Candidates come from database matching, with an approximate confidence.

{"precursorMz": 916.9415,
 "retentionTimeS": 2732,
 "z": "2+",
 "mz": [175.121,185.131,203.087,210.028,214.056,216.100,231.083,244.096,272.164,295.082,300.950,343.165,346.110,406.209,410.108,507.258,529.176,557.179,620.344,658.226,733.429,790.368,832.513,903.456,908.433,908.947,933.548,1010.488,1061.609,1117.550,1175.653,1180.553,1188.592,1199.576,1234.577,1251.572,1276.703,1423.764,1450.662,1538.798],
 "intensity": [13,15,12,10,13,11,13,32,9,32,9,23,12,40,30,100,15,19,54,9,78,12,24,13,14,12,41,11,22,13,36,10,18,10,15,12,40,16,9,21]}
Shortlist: {"M[+15.9949]M[+15.9949]DFTNQTVLITGSSR": "near certain, 99%"}
Mods: oxidation on M1 and oxidation on M2
Formula: C75H125N21O28S2
Theoretical neutral mass: 1831.8444 Da
Precursor error: +13.1 ppm
Residues whose order the peaks leave open: T8-V9, G13-S15
Matched peaks:
y1 175.121
y4 406.209
y5 507.258
y6 620.344
y7 733.429
y9 933.548
y10 1061.609
y11 1175.653
y12 1276.703
y13 1423.764
y14 1538.798
b2 295.082
b3 410.108
b4 557.179
b5 658.226
b2-CH4SO 231.083
b3-CH4SO 346.110
prec-NH3^2 908.433
internal-TN 216.100
internal-ITG 272.164

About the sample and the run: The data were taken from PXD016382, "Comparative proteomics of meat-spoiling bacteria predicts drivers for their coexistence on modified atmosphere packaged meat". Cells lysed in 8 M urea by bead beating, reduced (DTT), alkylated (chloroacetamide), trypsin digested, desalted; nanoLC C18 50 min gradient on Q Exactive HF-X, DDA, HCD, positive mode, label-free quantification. Conditions of this sample: material: bacterial cells; medium: meat simulation medium; time: exponential growth phase. The digestion used trypsin. MS/MS on Q Exactive HF-X, fragmentation by HCD.